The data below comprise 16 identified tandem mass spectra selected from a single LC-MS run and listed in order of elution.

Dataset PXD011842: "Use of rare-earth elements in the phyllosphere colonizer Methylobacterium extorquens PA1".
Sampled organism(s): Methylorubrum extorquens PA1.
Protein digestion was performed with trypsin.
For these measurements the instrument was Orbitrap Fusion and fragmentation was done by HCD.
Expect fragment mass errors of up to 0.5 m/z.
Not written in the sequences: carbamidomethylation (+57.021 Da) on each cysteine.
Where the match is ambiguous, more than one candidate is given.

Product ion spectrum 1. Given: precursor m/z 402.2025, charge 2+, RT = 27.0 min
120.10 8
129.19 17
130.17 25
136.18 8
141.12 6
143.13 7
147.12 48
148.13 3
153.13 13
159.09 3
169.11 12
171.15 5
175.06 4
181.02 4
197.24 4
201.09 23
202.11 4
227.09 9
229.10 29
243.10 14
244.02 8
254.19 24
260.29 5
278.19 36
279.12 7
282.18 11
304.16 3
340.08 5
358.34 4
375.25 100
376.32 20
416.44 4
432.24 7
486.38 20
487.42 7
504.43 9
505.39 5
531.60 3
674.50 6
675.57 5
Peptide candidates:
#1 EGLEPMK (prob. 0.99)
Modified residues: none; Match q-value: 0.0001
Ion assignments:
129.19: y1-H2O+
130.17: y1-NH3+
147.12: y1+
159.09: a2+
169.11: b2-H2O+
278.19: y2+
282.18: b3-H2O+
375.25: y3+
376.32: y3+ isotope
504.43: y4+
674.50: y6+

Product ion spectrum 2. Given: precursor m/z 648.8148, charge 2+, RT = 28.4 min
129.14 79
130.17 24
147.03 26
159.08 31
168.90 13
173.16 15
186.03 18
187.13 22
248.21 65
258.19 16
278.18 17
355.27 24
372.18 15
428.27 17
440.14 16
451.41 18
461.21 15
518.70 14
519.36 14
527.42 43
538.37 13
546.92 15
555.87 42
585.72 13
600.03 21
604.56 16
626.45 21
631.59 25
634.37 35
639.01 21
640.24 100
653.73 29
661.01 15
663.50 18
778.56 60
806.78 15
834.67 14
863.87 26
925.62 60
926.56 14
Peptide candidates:
#1 WGKFDAQTDTK (prob. 0.99)
Modified residues: none; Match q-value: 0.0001
Ion assignments:
129.14: y1-H2O+
147.03: y1+
248.21: y2+
355.27: b3-NH3+
372.18: b3+
519.36: b4+
527.42: y9++
555.87: y10++
634.37: b5+
640.24: precursor-H2O++
663.50: y6+
778.56: y7+
925.62: y8+
926.56: y8+ isotope

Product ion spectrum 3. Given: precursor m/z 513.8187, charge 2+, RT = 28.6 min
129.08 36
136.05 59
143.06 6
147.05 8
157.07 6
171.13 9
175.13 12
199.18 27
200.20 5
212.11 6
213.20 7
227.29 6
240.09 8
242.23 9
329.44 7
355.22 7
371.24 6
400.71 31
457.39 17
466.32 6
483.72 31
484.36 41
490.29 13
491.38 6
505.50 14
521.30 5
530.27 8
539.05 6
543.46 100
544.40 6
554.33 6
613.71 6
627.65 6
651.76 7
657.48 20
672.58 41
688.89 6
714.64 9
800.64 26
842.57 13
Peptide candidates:
#1 LLKEPGLTR (prob. 0.99)
Modified residues: none; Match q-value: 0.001
Ion assignments:
157.07: y1-H2O+
175.13: y1+
199.18: a2+
227.29: b2+
355.22: b3+
371.24: y3-H2O+
400.71: y7++
457.39: y8++
466.32: b4-H2O+
484.36: b4+
543.46: y5+
544.40: y5+ isotope
672.58: y6+
800.64: y7+

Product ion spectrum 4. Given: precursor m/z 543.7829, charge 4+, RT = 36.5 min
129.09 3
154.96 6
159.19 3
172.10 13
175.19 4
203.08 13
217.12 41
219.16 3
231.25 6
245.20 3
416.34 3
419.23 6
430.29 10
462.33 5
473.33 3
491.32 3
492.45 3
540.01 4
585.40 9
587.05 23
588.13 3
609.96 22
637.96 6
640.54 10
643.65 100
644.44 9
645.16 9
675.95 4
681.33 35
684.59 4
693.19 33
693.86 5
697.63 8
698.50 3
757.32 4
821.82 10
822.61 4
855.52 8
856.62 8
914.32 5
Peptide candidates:
#1 MITGQEKPDGGRIEVGETVR (prob. 0.99)
Modified residues: none; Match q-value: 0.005
Ion assignments:
175.19: y1+
217.12: a2+
245.20: b2+
430.29: y12+++
587.05: y11++
609.96: y17+++
643.65: y18+++
681.33: y19+++
693.19: y13++
821.82: y15++

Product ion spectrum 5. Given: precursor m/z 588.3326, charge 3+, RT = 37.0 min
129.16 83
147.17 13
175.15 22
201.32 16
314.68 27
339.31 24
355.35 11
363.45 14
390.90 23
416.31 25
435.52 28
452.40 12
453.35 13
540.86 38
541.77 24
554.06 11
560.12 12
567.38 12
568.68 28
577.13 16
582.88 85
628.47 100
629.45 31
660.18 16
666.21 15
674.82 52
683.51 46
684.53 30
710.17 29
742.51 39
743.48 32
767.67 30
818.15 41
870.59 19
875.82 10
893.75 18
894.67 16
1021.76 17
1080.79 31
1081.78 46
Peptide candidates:
#1 KTDAPAVPLKNPGLADR (prob. 0.99)
Modified residues: none; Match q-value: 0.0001
Ion assignments:
175.15: y1+
390.90: b8++
416.31: b4+
540.86: y10++
567.38: b6-NH3+
568.68: b11++
628.47: y6+
629.45: y6+ isotope
674.82: y13++
683.51: b7+
710.17: y14++
742.51: y7+
767.67: y15++
818.15: y16++
870.59: y8+
893.75: b9+
1021.76: b10+
1080.79: y10+

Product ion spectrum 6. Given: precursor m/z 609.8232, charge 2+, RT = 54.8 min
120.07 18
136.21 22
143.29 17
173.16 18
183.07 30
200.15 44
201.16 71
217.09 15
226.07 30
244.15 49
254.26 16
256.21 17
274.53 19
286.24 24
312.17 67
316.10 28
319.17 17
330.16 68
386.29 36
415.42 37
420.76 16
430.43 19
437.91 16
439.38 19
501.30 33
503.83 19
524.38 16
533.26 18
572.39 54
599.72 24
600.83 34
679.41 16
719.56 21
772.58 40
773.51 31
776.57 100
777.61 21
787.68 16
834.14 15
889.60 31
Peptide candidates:
#1 LSEIGFADAAPK (prob. 0.99)
Modified residues: none; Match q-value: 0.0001
Ion assignments:
120.07: imm(F)
173.16: a2+
183.07: b2-H2O+
201.16: b2+
244.15: y2+
312.17: b3-H2O+
330.16: b3+
386.29: y4+
501.30: y5+
572.39: y6+
600.83: precursor-H2O++
719.56: y7+
776.57: y8+
777.61: y8+ isotope
889.60: y9+

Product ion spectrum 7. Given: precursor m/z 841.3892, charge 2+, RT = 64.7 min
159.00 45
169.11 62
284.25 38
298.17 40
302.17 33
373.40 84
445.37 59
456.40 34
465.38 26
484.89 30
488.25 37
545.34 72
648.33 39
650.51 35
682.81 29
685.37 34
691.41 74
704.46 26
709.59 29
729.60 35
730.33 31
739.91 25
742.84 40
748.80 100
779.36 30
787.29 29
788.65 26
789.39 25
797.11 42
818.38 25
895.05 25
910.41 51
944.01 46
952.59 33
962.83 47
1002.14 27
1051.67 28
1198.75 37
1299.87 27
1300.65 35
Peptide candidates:
#1 GEPVTFVEDYGDPTR (prob. 0.99)
Modified residues: none; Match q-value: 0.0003
Ion assignments:
159.00: a2+
169.11: b2-H2O+
284.25: b3+
373.40: y3+
456.40: a5+
488.25: y4+
545.34: y5+
650.51: y11++
730.33: b7+
748.80: y13++
952.59: y8+
1051.67: y9+
1198.75: y10+
1299.87: y11+

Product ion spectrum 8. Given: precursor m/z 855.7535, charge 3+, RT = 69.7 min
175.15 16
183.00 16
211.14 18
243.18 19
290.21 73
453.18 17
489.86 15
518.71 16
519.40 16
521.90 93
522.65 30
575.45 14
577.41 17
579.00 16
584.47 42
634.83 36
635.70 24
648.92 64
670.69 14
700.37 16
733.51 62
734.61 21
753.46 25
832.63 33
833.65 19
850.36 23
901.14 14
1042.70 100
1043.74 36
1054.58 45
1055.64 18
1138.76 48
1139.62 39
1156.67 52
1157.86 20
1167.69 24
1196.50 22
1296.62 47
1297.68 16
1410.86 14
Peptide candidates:
#1 AFRDCDGTMLEINPLVVTKDDR (prob. 0.99)
Modified residues: only the fixed ones; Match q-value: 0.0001
Ion assignments:
175.15: y1+
290.21: y2+
521.90: y9++
579.00: y10++
584.47: b10++
648.92: b11++
700.37: y12++
733.51: y6+
734.61: y6+ isotope
753.46: b13-H2O++
832.63: y7+
833.65: y7+ isotope
901.14: y16++
1042.70: y9+
1043.74: y9+ isotope
1054.58: b9+
1055.64: b9+ isotope
1138.76: b20++
1156.67: y10+
1157.86: y10+ isotope
1167.69: b10+
1196.50: b21++
1296.62: b11+
1297.68: b11+ isotope

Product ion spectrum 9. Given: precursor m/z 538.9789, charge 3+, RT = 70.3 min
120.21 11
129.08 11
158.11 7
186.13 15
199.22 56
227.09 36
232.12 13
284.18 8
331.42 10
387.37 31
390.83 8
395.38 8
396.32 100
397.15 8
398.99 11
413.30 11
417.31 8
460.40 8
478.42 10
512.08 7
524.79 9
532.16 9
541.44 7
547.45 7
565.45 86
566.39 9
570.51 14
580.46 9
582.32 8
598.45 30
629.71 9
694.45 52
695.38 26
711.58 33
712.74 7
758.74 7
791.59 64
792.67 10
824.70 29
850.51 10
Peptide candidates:
#1 LLGKELGLPESFVGR (prob. 0.99)
Modified residues: none; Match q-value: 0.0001
Ion assignments:
120.21: imm(F)
199.22: a2+
232.12: y2+
284.18: b3+
331.42: y3+
387.37: y7-H2O++
395.38: b4-NH3+
396.32: y7++
460.40: y4-H2O+
478.42: y4+
541.44: b5+
547.45: y5-H2O+
565.45: y5+
566.39: y5+ isotope
694.45: y6+
695.38: y6+ isotope
711.58: b7+
712.74: b7+ isotope
791.59: y7+
792.67: y7+ isotope
824.70: b8+

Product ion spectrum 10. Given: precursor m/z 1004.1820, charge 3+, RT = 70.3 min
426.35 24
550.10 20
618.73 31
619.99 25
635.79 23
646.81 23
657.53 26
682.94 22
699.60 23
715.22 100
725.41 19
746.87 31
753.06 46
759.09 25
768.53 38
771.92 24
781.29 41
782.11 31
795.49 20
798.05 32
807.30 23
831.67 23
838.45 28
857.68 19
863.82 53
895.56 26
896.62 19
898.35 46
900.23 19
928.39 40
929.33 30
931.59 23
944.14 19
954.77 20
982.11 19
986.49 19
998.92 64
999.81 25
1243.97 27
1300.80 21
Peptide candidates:
#1 NPAELPHRELGVDIALECTGIFTSKDK (prob. 0.90)
Modified residues: only the fixed ones; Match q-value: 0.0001
Ion assignments:
618.73: y17+++
657.53: b12++
715.22: b13++
725.41: y6+
798.05: b15-H2O++
807.30: b15++
838.45: y7+
863.82: b16++
895.56: y8+
896.62: y8+ isotope
928.39: b17++
1243.97: y22++

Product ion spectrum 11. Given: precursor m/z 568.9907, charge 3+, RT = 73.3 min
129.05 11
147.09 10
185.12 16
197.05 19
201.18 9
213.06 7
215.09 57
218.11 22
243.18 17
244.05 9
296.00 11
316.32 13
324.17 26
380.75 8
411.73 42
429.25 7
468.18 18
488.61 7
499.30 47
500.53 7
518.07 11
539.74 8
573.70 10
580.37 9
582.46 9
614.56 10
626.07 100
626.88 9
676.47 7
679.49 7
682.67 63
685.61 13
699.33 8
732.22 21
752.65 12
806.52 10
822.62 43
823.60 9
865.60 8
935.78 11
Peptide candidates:
#1 EIVLSEVIHADPALAK (prob. 0.99)
Modified residues: none; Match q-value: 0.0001
Ion assignments:
147.09: y1+
201.18: y2-NH3+
215.09: a2+
218.11: y2+
243.18: b2+
324.17: b3-H2O+
411.73: y8++
468.18: y9++
488.61: y14+++
499.30: y5+
518.07: y10++
582.46: y11++
614.56: y6+
626.07: y12++
682.67: y13++
685.61: y7+
732.22: y14++
752.65: b7-H2O+
822.62: y8+
823.60: y8+ isotope
865.60: b8-H2O+
935.78: y9+

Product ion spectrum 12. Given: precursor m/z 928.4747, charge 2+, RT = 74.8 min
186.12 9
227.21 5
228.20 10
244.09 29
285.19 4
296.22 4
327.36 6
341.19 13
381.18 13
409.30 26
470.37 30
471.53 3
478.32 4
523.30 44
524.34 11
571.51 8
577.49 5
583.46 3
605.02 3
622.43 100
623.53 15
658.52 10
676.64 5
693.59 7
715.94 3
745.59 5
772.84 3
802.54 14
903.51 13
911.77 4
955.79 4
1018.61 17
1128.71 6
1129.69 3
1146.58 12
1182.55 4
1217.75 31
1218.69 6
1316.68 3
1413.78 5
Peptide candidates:
#1 QALLNVAQDTGSSTPEPK (prob. 0.99)
Modified residues: none; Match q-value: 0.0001
Ion assignments:
227.21: y2-NH3+
244.09: y2+
285.19: a3+
296.22: b3-NH3+
409.30: b4-NH3+
470.37: y4+
471.53: y4+ isotope
523.30: b5-NH3+
524.34: b5-NH3+ isotope
571.51: y5+
622.43: b6-NH3+
623.53: b6-NH3+ isotope
658.52: y6+
693.59: b7-NH3+
715.94: y14++
745.59: y7+
772.84: y15++
802.54: y8+
903.51: y9+
1018.61: y10+
1128.71: y11-H2O+
1146.58: y11+
1217.75: y12+
1218.69: y12+ isotope
1316.68: y13+
1413.78: y14-NH3+

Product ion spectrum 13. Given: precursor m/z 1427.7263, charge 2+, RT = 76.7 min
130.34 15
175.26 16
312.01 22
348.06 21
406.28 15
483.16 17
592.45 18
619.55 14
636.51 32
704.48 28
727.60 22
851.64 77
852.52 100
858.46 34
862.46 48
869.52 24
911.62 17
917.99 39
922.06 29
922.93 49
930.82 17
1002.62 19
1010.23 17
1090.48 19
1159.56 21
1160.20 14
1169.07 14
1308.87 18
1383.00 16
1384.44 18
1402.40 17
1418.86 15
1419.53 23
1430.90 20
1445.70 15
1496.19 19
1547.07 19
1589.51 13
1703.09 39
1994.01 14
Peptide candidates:
#1 LSTGFIKEEFPEGFIAPEPEGPVAHR (prob. 0.90)
Modified residues: none; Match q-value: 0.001
Ion assignments:
175.26: y1+
312.01: y2+
619.55: b6+
636.51: y6+
851.64: y16++
858.46: b8-H2O+
862.46: y8+
1159.56: y11+
1418.86: precursor-H2O++
1703.09: y16+

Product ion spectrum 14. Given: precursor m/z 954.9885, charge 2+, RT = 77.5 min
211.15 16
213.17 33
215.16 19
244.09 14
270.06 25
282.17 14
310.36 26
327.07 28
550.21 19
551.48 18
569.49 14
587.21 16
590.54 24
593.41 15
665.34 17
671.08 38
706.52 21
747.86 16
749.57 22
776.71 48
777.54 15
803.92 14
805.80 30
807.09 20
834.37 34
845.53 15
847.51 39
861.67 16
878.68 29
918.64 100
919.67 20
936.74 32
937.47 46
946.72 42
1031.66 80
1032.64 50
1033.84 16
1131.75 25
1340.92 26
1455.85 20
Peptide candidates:
#1 EIGGPDPLVLAAADTGEGAR (prob. 0.90)
Modified residues: none; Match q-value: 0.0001
Ion assignments:
215.16: a2+
282.17: b3-H2O+
551.48: b6-H2O+
569.49: b6+
590.54: y6+
671.08: y14++
776.71: y8+
777.54: y8+ isotope
805.80: y17++
834.37: y18++
847.51: y9+
861.67: b9-NH3+
878.68: b9+
918.64: y10+
919.67: y10+ isotope
1031.66: y11+
1032.64: y11+ isotope
1340.92: y14+
1455.85: y15+

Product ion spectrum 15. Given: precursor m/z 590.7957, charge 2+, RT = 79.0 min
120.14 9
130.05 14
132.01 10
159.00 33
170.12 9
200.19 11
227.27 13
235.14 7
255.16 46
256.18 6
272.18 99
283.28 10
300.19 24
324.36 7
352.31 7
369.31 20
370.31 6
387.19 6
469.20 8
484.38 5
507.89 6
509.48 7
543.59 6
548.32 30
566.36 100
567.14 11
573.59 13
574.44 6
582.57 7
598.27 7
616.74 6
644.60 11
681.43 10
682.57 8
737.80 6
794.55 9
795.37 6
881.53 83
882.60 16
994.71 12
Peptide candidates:
#1 WLSLDPYMR (prob. 0.99)
Modified residues: none; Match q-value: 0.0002
Ion assignments:
272.18: a2+
300.19: b2+
369.31: b3-H2O+
370.31: b3-H2O+ isotope
387.19: b3+
469.20: y3+
548.32: y4-H2O+
566.36: y4+
681.43: y5+
794.55: y6+
795.37: y6+ isotope
881.53: y7+
882.60: y7+ isotope
994.71: y8+

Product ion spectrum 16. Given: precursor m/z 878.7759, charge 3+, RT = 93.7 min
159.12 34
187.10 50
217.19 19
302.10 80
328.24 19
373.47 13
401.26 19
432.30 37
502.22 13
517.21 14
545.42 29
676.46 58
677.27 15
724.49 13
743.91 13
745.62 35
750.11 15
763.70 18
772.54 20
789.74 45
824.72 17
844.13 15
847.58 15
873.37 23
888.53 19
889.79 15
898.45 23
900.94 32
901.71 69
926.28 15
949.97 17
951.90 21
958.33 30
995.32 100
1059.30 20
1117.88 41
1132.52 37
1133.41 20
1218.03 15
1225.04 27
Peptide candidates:
#1 SVDVFATPLRDEDDSVVLMLQER (prob. 0.90)
Modified residues: none; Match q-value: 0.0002
Ion assignments:
159.12: a2+
187.10: b2+
302.10: b3+
401.26: b4+
432.30: y3+
545.42: y4+
676.46: y5+
677.27: y5+ isotope
745.62: y19+++
789.74: y6+
824.72: b15++
844.13: y14-H2O++ or y22-H2O+++
888.53: y7+
958.33: y16++
1117.88: y19++
1225.04: y21++